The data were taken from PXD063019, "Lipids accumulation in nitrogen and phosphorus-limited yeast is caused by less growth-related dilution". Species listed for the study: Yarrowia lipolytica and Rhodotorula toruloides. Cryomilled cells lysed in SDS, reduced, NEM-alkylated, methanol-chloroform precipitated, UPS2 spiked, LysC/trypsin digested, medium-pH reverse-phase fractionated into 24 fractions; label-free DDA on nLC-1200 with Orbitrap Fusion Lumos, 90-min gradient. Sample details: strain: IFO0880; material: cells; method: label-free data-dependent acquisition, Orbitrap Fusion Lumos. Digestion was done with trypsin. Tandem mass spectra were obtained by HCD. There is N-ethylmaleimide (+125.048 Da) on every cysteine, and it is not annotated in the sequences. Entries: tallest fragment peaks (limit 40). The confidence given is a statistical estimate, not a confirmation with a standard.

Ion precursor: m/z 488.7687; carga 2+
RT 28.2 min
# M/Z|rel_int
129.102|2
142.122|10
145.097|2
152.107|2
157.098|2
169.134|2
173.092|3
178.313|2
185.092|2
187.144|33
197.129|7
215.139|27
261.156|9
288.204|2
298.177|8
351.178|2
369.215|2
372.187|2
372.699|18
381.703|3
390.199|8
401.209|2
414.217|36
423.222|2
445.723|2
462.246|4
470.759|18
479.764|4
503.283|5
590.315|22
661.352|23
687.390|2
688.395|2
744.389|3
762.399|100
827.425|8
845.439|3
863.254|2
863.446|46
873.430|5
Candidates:
* ITTASIEGGK, probability 99%
Calculated monoisotopic mass: 975.5237 Da | Explained intensity: 76% | Precursor neutral mass: 975.523 Da | Order not shown by the fragments: G8-K10
Fragment annotation:
762.399	y8
863.446	y9
187.144	a2
215.139	b2
661.352	y7
590.315	y6
372.699	y8-H2O 2+
261.156	y3
390.199	y4
298.177	b3-H2O
197.129	b2-H2O
503.283	y5
479.764	precursor-H2O 2+
744.389	y8-H2O
173.092	internal TA
381.703	y8 2+
845.439	y9-H2O
369.215	b4-H2O
145.097	internal TA-CO
423.222	y9-H2O 2+
129.102	y1-H2O
372.187	y4-H2O